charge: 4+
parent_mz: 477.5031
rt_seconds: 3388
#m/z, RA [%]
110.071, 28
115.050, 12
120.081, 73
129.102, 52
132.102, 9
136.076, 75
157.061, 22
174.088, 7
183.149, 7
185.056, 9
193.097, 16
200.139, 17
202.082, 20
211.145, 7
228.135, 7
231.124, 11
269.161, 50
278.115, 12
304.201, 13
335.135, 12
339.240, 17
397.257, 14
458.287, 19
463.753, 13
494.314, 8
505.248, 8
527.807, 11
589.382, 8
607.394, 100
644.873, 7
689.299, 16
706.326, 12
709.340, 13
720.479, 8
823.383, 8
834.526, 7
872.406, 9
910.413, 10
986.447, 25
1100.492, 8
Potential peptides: {"SNFRSNFGYNIPLKHL": 0.99}
Calculated mass: 1905.9850 Da | Error: -0.9 ppm | Explained intensity: 70% | Backbone bonds with an ion: 11 of 15 | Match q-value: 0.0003 | From protein: Proteasome subunit alpha type-3 (PSMA3, P25788) | Position in protein: 97-112 | Protein's organism: Homo sapiens | Neutral mass: 1905.983 Da | Stretches of unproven order: S1-N2, F3-R4, S5-N6, P12-L13
Annotation: 132.10 is y1, 269.16 is y2, 397.26 is y3, 607.39 is y5, 304.20 is y5++, 720.48 is y6, 834.53 is y7, 527.81 is y9++, 202.08 is b2, 505.25 is b4, 706.33 is b6, 910.41 is b8, 185.06 is b2-NH3, 689.30 is b6-NH3, 174.09 is a2, 183.15 is int. IP-CO, 200.14 is int. NI-CO, 211.15 is int. IP, 228.14 is int. NI, 278.12 is int. YN, 335.14 is int. GYN, 339.24 is int. PLK, 110.07 is immonium H, 120.08 is immonium F, 136.08 is immonium Y

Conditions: Species in the dataset: Escherichia coli and Homo sapiens. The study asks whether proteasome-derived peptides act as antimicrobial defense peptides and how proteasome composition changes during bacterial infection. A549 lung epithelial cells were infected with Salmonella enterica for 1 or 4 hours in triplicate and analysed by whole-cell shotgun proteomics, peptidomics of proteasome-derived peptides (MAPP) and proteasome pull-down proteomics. Experimental condition: strain: A549; material: cells. Keep in mind that nobody digested this sample with a protease before measuring it. Run on Orbitrap Exploris 480, fragmented with HCD.